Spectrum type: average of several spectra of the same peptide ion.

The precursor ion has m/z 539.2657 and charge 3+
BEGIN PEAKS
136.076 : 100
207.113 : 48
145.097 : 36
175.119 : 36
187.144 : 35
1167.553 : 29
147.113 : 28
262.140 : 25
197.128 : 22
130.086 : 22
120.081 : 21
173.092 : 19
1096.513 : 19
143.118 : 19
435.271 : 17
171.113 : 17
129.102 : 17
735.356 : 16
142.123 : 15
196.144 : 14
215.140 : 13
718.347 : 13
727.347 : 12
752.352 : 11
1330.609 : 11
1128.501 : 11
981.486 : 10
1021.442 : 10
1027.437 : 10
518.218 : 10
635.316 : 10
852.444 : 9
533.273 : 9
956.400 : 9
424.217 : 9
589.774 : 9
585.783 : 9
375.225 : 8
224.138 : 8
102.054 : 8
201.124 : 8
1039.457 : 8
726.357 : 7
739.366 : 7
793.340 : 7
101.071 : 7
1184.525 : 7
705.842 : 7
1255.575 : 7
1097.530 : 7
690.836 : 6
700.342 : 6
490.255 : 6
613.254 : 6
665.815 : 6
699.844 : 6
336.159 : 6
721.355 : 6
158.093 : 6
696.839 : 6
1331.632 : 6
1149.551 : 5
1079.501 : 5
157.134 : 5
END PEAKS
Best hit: ITAYADELLNDLDK, carrying a sodium ion in place of a proton (+21.982 Da) at an undetermined site (confidence 99%)
Organism: Escherichia coli
Peaks accounted for: {"y1-H2O": 129.102, "y1-NH3": 130.086, "imm(Y)": 136.076, "internal-TA-CO": 145.097, "y1": 147.113, "internal-TA": 173.092, "a2": 187.144, "b2-H2O": 197.128, "b2": 215.140, "y2": 262.140, "internal-TAY": 336.159, "y3": 375.225, "y4": 490.255, "y11 2+": 665.815, "y6-NH3": 700.342, "y8": 981.486, "y9-NH3": 1079.501, "y9": 1096.513, "y9 isotope": 1097.530, "y10-H2O": 1149.551, "y10": 1167.553, "y11": 1330.609, "y11 isotope": 1331.632}

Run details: The analysed material came from Escherichia coli. Fragmentation was done with HCD.